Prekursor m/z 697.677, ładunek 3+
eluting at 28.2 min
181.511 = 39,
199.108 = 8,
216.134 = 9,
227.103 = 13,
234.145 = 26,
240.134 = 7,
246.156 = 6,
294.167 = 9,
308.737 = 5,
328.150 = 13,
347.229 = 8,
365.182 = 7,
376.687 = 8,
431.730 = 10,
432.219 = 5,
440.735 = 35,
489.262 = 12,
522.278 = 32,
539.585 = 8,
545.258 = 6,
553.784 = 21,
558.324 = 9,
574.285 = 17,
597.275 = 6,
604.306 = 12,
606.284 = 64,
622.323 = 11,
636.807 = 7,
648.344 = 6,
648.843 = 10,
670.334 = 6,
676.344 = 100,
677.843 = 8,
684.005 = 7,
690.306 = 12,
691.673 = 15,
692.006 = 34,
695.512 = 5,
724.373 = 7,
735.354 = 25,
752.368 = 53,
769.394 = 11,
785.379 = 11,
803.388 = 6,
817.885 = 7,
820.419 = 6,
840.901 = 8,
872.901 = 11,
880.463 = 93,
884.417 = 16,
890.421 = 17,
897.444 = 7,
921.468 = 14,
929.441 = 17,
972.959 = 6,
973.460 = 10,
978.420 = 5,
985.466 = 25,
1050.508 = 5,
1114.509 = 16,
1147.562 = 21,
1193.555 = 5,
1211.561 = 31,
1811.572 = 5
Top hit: HRIDTEKPETFDM[Oxidation]QLSK
Reliability: 0.99
PTMs: oxidation on M13
Molecular formula: C89H143N25O31S
Intensity explained: 83%
Cleavages seen: 12 of 16
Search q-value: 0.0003
Protein: Uncharacterized protein (CHLRE_12g484900v5, A0A2K3D1R4)
Protein's organism: Chlamydomonas reinhardtii
Precursor neutral mass: 2090.009 Da
Assignments: 199.108: internal PE-CO, 216.134: y2-H2O, 227.103: internal PE, 234.145: y2, 294.167: b2, 328.150: internal PET, 347.229: y3, 376.687: b6^2, 431.730: b7-H2O^2, 432.219: b7-NH3^2, 440.735: b7^2, 489.262: b8^2, 522.278: b4, 553.784: b9^2, 558.324: y5-CH4SO, 574.285: y10-CH4SO^2, 597.275: y10-H2O^2, 604.306: b10^2, 606.284: y10^2, 622.323: y5, 670.334: y11^2, 676.344: parent-CH4SO^3, 677.843: b11^2, 691.673: parent-H2O^3, 692.006: parent-NH3^3, 724.373: a6, 735.354: b12^2, 752.368: b6, 785.379: y13^2, 820.419: y7-CH4SO, 872.901: b14^2, 880.463: b7, 884.417: y7, 890.421: y15-H2O^2, 921.468: y8-CH4SO, 929.441: b15^2, 972.959: b16^2, 973.460: b16^2+i, 985.466: y8, 1050.508: y9-CH4SO, 1114.509: y9, 1147.562: y10-CH4SO, 1193.555: y10-H2O, 1211.561: y10

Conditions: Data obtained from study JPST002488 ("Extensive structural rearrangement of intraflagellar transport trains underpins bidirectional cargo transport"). This sample is of Chlamydomonas reinhardtii origin. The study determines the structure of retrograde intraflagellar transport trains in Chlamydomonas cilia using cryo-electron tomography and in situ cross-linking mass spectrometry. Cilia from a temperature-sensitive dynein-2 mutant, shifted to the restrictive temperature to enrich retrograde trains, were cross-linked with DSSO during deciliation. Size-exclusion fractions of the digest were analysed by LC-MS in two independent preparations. Conditions of this sample: strain: CC-4422 (dhc1b-3, mt+); genotype: dhc1b-3 temperature-sensitive dynein-2 heavy chain mutant; material: cilia; treatment: 34 °C for 10 hours, in situ DSSO cross-linking; medium: Tris-acetate-phosphate (TAP); extract: DSSO cross-linked peptides, size exclusion chromatography fraction; fraction: SEC B12. The proteins were cleaved with trypsin. Measured on Orbitrap Eclipse.